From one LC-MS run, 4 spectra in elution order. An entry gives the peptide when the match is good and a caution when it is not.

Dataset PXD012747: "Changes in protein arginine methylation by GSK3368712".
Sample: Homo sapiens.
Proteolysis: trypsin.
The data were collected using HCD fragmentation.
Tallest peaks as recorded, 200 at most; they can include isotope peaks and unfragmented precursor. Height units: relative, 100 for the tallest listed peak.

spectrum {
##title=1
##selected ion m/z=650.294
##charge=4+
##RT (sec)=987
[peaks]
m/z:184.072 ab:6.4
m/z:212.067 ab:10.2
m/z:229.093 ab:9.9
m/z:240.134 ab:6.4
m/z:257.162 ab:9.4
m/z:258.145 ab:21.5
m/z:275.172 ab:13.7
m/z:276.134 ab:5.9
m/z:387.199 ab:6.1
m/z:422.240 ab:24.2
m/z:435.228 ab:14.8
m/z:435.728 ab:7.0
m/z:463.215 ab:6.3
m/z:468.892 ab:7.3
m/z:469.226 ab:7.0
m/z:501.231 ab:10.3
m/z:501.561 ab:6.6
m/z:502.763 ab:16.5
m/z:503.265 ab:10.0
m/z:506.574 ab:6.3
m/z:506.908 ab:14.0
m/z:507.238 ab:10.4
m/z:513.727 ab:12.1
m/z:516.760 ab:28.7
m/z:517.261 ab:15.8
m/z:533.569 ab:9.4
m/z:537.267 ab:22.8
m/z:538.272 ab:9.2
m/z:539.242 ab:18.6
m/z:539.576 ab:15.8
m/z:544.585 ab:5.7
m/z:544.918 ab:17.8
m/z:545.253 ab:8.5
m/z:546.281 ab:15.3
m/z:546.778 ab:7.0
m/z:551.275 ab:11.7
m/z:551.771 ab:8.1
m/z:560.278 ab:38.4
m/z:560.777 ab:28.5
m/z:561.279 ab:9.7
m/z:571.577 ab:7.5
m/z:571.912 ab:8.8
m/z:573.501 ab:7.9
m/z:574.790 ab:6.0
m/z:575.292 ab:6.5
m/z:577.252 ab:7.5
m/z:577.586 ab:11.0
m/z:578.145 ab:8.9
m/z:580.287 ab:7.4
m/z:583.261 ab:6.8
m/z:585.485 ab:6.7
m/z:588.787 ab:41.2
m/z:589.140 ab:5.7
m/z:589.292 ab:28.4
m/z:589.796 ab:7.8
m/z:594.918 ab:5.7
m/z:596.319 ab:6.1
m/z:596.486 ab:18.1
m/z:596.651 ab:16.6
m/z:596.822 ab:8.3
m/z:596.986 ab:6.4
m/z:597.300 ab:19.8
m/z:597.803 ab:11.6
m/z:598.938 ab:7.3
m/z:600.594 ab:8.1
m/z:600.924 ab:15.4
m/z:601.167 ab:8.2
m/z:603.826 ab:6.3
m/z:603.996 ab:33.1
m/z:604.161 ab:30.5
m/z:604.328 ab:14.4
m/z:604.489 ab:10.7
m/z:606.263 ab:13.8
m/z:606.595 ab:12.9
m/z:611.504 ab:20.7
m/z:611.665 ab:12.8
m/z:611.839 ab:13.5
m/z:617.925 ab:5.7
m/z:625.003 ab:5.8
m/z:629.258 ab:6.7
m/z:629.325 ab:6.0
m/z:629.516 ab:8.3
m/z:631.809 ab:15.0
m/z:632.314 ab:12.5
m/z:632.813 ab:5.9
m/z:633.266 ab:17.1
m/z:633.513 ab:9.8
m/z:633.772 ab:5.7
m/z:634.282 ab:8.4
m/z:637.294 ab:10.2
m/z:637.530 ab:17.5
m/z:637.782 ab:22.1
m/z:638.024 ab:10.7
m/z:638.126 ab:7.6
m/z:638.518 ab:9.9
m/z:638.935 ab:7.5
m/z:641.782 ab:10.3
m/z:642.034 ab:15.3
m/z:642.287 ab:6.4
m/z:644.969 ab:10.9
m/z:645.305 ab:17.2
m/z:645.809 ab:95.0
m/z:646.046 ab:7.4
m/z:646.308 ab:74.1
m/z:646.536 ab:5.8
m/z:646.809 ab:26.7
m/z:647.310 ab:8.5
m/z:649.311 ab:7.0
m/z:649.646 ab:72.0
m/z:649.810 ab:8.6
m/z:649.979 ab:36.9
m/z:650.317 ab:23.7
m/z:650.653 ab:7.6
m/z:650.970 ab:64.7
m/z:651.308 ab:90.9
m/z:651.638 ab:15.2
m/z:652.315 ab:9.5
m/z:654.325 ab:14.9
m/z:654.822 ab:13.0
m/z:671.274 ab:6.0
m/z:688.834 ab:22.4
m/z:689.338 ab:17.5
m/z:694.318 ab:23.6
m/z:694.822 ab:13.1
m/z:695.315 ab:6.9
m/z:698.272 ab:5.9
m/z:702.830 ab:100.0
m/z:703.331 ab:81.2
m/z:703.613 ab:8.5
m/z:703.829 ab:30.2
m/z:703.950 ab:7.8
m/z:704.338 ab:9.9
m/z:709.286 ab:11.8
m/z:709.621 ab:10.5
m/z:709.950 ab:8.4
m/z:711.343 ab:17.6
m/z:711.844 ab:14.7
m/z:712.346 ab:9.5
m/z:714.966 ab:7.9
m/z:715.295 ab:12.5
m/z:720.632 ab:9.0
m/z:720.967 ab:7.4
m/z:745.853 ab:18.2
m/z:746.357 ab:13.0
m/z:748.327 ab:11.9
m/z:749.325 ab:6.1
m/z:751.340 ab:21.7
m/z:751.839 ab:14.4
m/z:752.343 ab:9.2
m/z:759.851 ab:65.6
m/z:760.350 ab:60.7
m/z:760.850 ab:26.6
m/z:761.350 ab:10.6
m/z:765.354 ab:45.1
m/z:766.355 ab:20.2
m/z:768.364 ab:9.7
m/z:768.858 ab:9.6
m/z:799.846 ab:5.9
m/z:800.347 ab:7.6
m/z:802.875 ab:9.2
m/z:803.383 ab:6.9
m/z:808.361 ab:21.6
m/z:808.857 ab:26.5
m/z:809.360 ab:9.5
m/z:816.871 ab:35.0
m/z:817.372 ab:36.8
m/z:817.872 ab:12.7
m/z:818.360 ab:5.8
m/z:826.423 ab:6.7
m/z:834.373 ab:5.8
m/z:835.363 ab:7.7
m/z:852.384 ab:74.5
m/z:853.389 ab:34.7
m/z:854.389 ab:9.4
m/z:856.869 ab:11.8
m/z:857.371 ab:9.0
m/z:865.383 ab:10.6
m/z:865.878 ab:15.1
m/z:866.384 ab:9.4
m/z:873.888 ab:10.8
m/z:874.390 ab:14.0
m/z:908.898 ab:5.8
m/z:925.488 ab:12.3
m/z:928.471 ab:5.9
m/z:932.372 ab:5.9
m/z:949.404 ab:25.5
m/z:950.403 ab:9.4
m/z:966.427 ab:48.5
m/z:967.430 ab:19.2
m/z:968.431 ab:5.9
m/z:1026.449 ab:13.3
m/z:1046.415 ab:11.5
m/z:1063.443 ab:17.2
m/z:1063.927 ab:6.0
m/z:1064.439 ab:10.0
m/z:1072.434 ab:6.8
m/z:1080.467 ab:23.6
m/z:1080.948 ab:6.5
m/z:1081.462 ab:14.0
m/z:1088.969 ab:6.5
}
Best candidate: GR(me2)GWGRGNYSGNNNNNSNNDFQK (low, 40%); alternatively GRGWGR(me2)GNYSGNNNNNSNNDFQK (low, 40%)
Positional isomers that this scan does not fully resolve.
Explained peaks under the best match: y(2) at 275.172; y(3) at 422.240; y(4) at 537.267; y(6) at 765.354; y(7) at 852.384; y(8) at 966.427; y(9) at 1080.467; b(8)²⁺ at 435.228; b(9)²⁺ at 516.760; b(10)²⁺ at 560.278; b(11)²⁺ at 588.787; b(12)²⁺ at 645.809; b(13)²⁺ at 702.830; b(13)³⁺ at 468.892; b(14)²⁺ at 759.851; b(14)³⁺ at 506.908; b(15)²⁺ at 816.871; b(15)³⁺ at 544.918; b(16)²⁺ at 873.888; b(20)²⁺ at 1088.969; y(2)-H2O at 257.162; y(2)-NH3 at 258.145; y(5)-NH3 at 634.282; y(6)-NH3 at 748.327; y(7)-H2O at 834.373; y(7)-NH3 at 835.363; y(8)-NH3 at 949.404; y(9)-NH3 at 1063.443; b(10)-H2O²⁺ at 551.275; b(12)-NH3²⁺ at 637.294; b(13)-NH3²⁺ at 694.318; b(14)-NH3²⁺ at 751.340; b(15)-NH3²⁺ at 808.361; b(16)-NH3²⁺ at 865.383; b(17)-NH3²⁺ at 908.898; internal-NN at 229.093; internal-FQ at 276.134; b(8)²⁺+i at 435.728; b(13)³⁺+i at 469.226; b(14)³⁺+i at 507.238; b(9)²⁺+i at 517.261; y(4)+i at 538.272; b(15)³⁺+i at 545.253; b(10)²⁺+i at 560.777; b(10)²⁺+2i at 561.279; b(11)²⁺+i at 589.292; b(11)²⁺+2i at 589.796; b(12)²⁺+i at 646.308; b(12)²⁺+2i at 646.809; b(12)²⁺+3i at 647.310; b(13)-NH3²⁺+i at 694.822; b(13)²⁺+i at 703.331; b(13)²⁺+2i at 703.829; y(6)-NH3+i at 749.325; b(14)-NH3²⁺+i at 751.839; b(14)-NH3²⁺+2i at 752.343; b(14)²⁺+i at 760.350; b(14)²⁺+2i at 760.850; b(14)²⁺+3i at 761.350; y(6)+i at 766.355; b(15)-NH3²⁺+i at 808.857; b(15)-NH3²⁺+2i at 809.360; b(15)²⁺+i at 817.372; b(15)²⁺+2i at 817.872; y(7)+i at 853.389; y(7)+2i at 854.389; b(16)-NH3²⁺+i at 865.878; b(16)-NH3²⁺+2i at 866.384; b(16)²⁺+i at 874.390; y(8)-NH3+i at 950.403; y(8)+i at 967.430; y(8)+2i at 968.431; y(9)-NH3+i at 1064.439; y(9)+i at 1081.462

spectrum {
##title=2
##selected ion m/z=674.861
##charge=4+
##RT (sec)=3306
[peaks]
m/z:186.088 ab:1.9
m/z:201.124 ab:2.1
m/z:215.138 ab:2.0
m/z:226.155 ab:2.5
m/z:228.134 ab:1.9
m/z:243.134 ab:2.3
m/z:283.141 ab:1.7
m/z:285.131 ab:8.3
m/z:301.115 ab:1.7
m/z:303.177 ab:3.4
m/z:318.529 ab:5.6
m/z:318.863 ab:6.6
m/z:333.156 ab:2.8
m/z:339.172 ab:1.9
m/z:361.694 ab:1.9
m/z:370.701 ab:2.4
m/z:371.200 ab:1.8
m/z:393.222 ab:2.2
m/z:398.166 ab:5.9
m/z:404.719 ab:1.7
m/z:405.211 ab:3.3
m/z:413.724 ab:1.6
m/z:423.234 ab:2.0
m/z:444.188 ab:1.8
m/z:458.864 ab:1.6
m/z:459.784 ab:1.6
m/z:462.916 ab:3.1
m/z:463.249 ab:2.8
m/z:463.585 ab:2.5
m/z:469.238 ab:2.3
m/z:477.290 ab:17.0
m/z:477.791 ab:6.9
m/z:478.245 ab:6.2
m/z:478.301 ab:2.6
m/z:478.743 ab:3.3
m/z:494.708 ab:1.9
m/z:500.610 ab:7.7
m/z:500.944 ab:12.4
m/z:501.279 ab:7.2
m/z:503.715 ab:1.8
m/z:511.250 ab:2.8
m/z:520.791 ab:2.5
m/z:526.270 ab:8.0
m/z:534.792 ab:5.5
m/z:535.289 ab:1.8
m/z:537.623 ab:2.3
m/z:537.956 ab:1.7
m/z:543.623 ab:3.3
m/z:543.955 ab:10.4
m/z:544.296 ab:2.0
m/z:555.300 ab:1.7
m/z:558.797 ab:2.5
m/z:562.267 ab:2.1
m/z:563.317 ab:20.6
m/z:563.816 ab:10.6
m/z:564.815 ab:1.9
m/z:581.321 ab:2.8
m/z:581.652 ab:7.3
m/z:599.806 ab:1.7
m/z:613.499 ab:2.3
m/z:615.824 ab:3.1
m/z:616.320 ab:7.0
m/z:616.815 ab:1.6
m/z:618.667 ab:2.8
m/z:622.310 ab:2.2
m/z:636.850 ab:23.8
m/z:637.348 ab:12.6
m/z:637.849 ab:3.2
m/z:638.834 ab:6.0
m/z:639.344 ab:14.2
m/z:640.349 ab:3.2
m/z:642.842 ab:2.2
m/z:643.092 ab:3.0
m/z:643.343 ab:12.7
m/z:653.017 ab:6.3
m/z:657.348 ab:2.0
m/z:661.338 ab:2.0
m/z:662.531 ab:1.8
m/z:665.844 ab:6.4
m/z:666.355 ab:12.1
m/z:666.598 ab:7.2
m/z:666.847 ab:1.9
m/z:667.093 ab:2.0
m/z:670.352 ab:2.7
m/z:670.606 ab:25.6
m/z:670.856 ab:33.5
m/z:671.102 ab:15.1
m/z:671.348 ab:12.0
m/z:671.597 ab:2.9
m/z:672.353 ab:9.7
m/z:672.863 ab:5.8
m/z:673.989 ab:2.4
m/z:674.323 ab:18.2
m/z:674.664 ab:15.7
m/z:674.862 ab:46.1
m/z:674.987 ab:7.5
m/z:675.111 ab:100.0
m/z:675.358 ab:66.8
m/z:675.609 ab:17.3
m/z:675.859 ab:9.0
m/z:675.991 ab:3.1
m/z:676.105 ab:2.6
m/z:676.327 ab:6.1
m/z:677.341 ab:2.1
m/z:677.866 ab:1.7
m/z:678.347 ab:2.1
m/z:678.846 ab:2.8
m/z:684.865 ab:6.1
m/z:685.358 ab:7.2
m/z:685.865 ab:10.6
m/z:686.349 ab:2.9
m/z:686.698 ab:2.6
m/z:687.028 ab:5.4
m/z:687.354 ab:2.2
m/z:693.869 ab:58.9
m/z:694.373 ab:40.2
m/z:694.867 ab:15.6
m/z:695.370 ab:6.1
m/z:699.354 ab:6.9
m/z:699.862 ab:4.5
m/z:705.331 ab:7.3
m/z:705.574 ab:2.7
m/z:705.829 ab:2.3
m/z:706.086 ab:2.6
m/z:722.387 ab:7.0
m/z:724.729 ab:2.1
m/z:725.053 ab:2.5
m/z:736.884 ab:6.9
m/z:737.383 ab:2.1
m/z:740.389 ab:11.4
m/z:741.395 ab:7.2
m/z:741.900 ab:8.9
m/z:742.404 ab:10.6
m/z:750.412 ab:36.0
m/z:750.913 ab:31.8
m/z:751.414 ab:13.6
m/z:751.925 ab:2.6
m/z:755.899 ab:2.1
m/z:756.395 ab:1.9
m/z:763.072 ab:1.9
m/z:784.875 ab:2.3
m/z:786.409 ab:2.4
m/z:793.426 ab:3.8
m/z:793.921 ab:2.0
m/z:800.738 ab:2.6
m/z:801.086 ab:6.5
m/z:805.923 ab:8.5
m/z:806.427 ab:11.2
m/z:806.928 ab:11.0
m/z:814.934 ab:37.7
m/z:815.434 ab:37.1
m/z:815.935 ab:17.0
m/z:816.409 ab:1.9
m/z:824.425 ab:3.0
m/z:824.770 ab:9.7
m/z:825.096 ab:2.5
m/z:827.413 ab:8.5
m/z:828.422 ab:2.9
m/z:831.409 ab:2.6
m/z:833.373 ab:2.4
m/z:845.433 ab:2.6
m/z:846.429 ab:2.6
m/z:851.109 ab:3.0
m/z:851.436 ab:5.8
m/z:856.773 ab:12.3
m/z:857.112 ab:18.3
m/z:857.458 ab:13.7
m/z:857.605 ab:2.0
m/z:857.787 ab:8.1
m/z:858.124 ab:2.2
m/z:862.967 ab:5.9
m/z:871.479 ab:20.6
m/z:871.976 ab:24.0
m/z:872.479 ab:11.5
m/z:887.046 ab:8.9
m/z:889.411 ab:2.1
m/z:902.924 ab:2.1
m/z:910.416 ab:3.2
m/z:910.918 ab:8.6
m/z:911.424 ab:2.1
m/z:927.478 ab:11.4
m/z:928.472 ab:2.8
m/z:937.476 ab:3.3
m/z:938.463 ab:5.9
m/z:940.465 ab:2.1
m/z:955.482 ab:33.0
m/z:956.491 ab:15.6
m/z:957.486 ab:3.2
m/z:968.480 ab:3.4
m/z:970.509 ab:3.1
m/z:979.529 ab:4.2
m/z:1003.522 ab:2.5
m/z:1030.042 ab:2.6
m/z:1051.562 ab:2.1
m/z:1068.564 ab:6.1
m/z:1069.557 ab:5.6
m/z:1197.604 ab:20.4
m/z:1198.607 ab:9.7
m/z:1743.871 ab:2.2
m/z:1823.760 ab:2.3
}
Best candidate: KPANDITSQLEINFGDLGR(me)PGRGGR(me) (very low, 30%); alternatively KPANDITSQLEINFGDLGRPGR(me)GGR(me) (very low, 30%); alternatively KPANDITSQLEINFGDLGR(me)PGR(me)GGR (very low, 25%)
Positional isomers that this scan does not fully resolve.
Explained peaks under the best match: y(3) at 303.177; y(9)²⁺ at 477.290; y(9)³⁺ at 318.529; y(11)²⁺ at 563.317; y(12)²⁺ at 636.850; y(13)²⁺ at 693.869; y(13)³⁺ at 462.916; y(14)²⁺ at 750.412; y(14)³⁺ at 500.610; y(15)²⁺ at 814.934; y(15)³⁺ at 543.623; y(16)²⁺ at 871.479; y(16)³⁺ at 581.321; y(18)³⁺ at 653.017; y(19)³⁺ at 686.698; y(22)³⁺ at 800.738; y(23)³⁺ at 824.425; y(24)³⁺ at 856.773; b(2) at 226.155; b(6) at 639.344; b(7) at 740.389; b(7)²⁺ at 370.701; b(8) at 827.413; b(9) at 955.482; b(9)²⁺ at 478.245; b(10) at 1068.564; b(10)²⁺ at 534.792; b(11) at 1197.604; b(14)²⁺ at 786.409; b(16) at 1743.871; y(10)-NH3 at 1051.562; y(13)-H2O²⁺ at 684.865; y(13)-NH3²⁺ at 685.358; y(14)-NH3²⁺ at 741.900; y(15)-NH3²⁺ at 806.427; y(16)-NH3²⁺ at 862.967; y(18)-NH3²⁺ at 970.509; b(4)-H2O at 393.222; b(6)-NH3 at 622.310; b(7)-H2O at 722.387; b(7)-H2O²⁺ at 361.694; b(8)-H2O²⁺ at 405.211; b(9)-H2O at 937.476; b(9)-NH3 at 938.463; b(9)-H2O²⁺ at 469.238; b(15)-H2O²⁺ at 805.923; parent-H2O⁴⁺ at 670.352; parent-NH3⁴⁺ at 670.606; parent⁴⁺ at 674.862; internal-AN at 186.088; internal-IT at 215.138; internal-IN at 228.134; internal-LE at 243.134; internal-PAN at 283.141; internal-AND at 301.115; internal-PAND at 398.166; internal-PANDI at 511.250; y(9)³⁺+i at 318.863; b(7)²⁺+i at 371.200; y(13)³⁺+i at 463.249; y(13)³⁺+2i at 463.585; y(9)²⁺+i at 477.791; b(9)²⁺+i at 478.743; y(14)³⁺+i at 500.944; y(14)³⁺+2i at 501.279; b(10)²⁺+i at 535.289; y(11)²⁺+i at 563.816; y(12)²⁺+i at 637.348; y(12)²⁺+2i at 637.849; b(6)+i at 640.349; parent-NH3⁴⁺+i at 670.856; parent-NH3⁴⁺+2i at 671.102; parent-NH3⁴⁺+3i at 671.348; parent⁴⁺+i at 675.111; parent⁴⁺+2i at 675.358; parent⁴⁺+3i at 675.609; y(13)-NH3²⁺+i at 685.865; y(19)³⁺+i at 687.028; y(13)²⁺+i at 694.373; b(7)+i at 741.395; y(14)-NH3²⁺+i at 742.404; y(14)²⁺+i at 750.913; y(14)²⁺+2i at 751.414; y(15)-NH3²⁺+i at 806.928; y(15)²⁺+i at 815.434; y(15)²⁺+2i at 815.935; b(8)+i at 828.422; y(24)³⁺+i at 857.112; y(16)²⁺+i at 871.976; y(16)²⁺+2i at 872.479; b(9)+i at 956.491; b(9)+2i at 957.486; b(11)+i at 1198.607

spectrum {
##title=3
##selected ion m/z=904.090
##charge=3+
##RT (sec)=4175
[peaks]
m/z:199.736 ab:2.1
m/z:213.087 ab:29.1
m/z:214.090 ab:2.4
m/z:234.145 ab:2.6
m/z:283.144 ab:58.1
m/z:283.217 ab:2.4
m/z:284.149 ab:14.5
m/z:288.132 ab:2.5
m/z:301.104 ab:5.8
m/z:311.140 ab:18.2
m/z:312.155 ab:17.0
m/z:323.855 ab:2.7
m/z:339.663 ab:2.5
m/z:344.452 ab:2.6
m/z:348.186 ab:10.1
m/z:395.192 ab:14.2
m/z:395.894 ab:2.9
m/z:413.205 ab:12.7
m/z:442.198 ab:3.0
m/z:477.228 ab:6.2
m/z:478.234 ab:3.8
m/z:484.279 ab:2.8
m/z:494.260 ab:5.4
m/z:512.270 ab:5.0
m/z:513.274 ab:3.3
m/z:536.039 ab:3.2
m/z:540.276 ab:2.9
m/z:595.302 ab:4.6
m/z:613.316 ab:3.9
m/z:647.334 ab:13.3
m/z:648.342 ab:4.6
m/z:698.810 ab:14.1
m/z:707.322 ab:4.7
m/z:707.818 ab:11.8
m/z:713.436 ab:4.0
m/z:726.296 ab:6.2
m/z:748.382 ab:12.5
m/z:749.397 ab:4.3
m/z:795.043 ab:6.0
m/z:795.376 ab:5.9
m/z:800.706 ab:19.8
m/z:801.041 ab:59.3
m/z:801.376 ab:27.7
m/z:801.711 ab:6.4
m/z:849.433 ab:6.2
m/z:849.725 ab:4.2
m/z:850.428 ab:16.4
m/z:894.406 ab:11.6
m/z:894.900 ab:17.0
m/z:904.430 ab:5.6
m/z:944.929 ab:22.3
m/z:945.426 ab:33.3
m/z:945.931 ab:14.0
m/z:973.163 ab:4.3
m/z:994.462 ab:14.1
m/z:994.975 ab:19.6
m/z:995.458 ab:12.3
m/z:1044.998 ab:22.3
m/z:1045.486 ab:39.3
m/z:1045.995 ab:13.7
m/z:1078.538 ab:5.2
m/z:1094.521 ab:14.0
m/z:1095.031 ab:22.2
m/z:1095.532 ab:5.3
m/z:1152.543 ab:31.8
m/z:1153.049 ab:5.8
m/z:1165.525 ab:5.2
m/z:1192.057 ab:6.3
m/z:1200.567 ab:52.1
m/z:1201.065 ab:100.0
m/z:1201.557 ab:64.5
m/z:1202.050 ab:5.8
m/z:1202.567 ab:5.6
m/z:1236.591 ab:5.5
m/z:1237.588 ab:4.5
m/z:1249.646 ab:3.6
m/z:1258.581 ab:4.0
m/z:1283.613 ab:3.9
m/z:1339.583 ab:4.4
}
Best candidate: YFPDVTVTWEVDGTTQTTGIENSK plus a sodium ion in place of a proton (+21.982 Da), site not determined (fairly high, 90%)
Explained peaks: y(2) at 234.145; y(3) at 348.186; y(4) at 477.228; y(6) at 647.334; y(7) at 748.382; y(8) at 849.433; y(10) at 1078.538; y(12) at 1236.591; y(16)²⁺ at 894.406; y(17)²⁺ at 944.929; y(18)²⁺ at 994.462; y(19)²⁺ at 1044.998; y(20)²⁺ at 1094.521; y(22)²⁺ at 1200.567; y(22)³⁺ at 800.706; b(2) at 311.140; y(22)-NH3²⁺ at 1192.057; a(2) at 283.144; internal-PDV at 312.155; internal-PDVT at 413.205; internal-PDVTV at 512.270; internal-PDVTVT at 613.316; a(2)+i at 284.149; y(4)+i at 478.234; internal-PDVTV+i at 513.274; y(6)+i at 648.342; y(16)²⁺+i at 894.900; y(17)²⁺+i at 945.426; y(17)²⁺+2i at 945.931; y(20)²⁺+i at 1095.031; y(20)²⁺+2i at 1095.532; y(22)²⁺+i at 1201.065; y(22)²⁺+2i at 1201.557; y(22)²⁺+3i at 1202.050; y(12)+i at 1237.588

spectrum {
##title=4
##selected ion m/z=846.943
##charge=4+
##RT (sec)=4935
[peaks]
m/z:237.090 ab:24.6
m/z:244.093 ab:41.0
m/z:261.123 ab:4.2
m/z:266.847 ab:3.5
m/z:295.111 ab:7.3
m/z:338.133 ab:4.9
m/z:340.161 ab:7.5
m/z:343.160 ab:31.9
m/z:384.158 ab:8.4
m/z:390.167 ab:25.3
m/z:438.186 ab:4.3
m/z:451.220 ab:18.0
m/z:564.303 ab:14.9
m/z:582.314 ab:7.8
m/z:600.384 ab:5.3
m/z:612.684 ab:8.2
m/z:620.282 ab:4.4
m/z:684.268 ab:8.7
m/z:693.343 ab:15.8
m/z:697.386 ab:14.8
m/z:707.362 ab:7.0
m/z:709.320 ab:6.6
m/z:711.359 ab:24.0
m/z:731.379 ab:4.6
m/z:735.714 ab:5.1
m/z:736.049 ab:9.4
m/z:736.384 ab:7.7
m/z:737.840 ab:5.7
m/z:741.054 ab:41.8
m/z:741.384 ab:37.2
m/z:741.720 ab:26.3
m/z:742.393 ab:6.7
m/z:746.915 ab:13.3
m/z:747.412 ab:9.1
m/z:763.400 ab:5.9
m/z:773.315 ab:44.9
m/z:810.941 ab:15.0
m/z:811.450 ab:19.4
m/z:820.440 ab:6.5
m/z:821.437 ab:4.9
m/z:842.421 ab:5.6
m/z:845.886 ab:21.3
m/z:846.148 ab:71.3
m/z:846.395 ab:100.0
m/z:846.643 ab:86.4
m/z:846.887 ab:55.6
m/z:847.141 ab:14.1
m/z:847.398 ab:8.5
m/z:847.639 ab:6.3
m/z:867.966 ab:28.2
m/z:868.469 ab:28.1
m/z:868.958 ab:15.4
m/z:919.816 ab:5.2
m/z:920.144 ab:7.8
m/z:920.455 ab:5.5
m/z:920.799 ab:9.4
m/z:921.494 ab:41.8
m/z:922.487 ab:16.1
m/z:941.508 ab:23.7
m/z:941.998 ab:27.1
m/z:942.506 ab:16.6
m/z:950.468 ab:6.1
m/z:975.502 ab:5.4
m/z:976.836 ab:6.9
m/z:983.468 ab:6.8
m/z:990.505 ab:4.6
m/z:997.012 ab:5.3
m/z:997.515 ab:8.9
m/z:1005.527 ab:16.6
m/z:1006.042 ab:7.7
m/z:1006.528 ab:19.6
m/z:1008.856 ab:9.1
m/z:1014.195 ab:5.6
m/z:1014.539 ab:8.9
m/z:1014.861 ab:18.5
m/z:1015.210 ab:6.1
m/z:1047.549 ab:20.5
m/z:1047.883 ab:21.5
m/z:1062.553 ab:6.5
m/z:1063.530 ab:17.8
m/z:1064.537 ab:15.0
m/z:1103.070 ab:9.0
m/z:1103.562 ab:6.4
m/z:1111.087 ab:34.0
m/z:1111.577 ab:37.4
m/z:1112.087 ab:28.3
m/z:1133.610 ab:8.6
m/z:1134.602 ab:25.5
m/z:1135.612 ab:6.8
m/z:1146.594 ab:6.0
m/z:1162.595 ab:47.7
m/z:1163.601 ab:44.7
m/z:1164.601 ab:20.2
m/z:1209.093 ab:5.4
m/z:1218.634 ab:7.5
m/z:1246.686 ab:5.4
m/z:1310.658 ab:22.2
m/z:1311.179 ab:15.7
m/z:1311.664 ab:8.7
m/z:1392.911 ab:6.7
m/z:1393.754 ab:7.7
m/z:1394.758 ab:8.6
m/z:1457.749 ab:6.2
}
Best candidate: NEVIGIHWGGVPNEFNGAVFINENVRNFLK with an M+1 precursor (fairly high, 85%)
Monoisotopic mass: 3382.7211 Da
Explained peaks: y(9) at 1133.610; y(10) at 1246.686; y(11) at 1393.754; y(11)²⁺ at 697.386; y(12)²⁺ at 746.915; y(14)²⁺ at 810.941; y(15)²⁺ at 867.966; y(16)²⁺ at 941.508; y(23)²⁺ at 1311.179; y(26)³⁺ at 976.836; y(28)³⁺ at 1047.549; b(2) at 244.093; b(3) at 343.160; b(7) at 763.400; b(10) at 1063.530; b(11) at 1162.595; y(17)-H2O²⁺ at 997.012; y(17)-NH3²⁺ at 997.515; y(19)-NH3²⁺ at 1103.070; a(11) at 1134.602; parent-NH3⁴⁺ at 842.421; internal-HWGG at 438.186; y(12)²⁺+i at 747.412; y(14)²⁺+i at 811.450; y(15)²⁺+i at 868.469; y(28)³⁺+i at 1047.883; b(10)+i at 1064.537; y(19)-NH3²⁺+i at 1103.562; a(11)+i at 1135.612; b(11)+i at 1163.601; b(11)+2i at 1164.601; y(11)+i at 1394.758